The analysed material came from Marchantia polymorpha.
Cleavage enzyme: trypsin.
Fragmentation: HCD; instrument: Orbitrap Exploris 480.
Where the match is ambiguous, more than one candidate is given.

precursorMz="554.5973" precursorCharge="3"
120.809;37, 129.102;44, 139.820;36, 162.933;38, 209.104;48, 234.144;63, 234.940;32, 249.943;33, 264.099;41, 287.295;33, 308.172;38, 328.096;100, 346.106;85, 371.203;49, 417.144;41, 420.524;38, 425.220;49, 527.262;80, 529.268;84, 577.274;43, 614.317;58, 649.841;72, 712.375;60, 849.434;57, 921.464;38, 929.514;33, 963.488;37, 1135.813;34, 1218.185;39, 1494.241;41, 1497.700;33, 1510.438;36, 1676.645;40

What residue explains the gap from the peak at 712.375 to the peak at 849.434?
The residue mass of histidine (H) is 137.059, which matches the gap of 137.059.

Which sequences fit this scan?
ESM(+15.99)AAVHAHVNQHSK
Certainty: high, 99%

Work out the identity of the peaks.
y2 (234.144), y3 (371.203), y6 (712.375), y7 (849.434), y7^2 (425.220), y9^2 (529.268), y11^2 (614.317), y12^2 (649.841), y1-H2O (129.102), b3-H2O (346.106), b4-H2O (417.144), AVH internal (308.172)